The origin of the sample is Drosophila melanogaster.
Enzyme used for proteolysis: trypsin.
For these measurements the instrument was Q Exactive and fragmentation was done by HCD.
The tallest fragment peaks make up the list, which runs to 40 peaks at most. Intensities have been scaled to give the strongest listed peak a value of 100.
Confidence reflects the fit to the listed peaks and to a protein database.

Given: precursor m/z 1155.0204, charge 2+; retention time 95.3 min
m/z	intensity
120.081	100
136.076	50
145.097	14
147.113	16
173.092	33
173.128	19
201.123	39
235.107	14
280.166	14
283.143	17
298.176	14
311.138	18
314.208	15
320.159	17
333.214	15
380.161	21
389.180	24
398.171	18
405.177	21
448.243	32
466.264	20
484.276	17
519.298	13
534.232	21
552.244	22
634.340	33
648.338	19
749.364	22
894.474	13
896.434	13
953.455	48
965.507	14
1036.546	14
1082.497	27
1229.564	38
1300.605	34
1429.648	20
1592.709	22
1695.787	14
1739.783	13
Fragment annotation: 120.08 imm(F), 136.08 imm(Y), 953.46 y9, 1229.56 y11, 1300.61 y12, 173.09 b2, 634.34 y6, 448.24 y4, 1082.50 y10, 389.18 b4-H2O, 552.24 b5-H2O, 749.36 y7, 1592.71 y14, 380.16 internal FSY-H2O, 405.18 internal AFEG, 1429.65 y13, 311.14 internal YF, 398.17 internal FSY, 320.16 b3, 283.14 internal YF-CO, 147.11 y1, 333.21 y3, 235.11 internal FS, 145.10 a2, 896.43 y8, 1739.78 y15
Candidates, best first:
  TAFSYFYEAFEGFDSVDSVK (confidence 0.99)
Elemental formula: C109H145N21O35 | Matched intensity: 74% | Cleavages seen: 15 of 19 | Source protein: 26S proteasome non-ATPase regulatory subunit 11 (Rpn6, Q7KLV9) | Taxon: Drosophila melanogaster | Precursor neutral mass: 2308.026 Da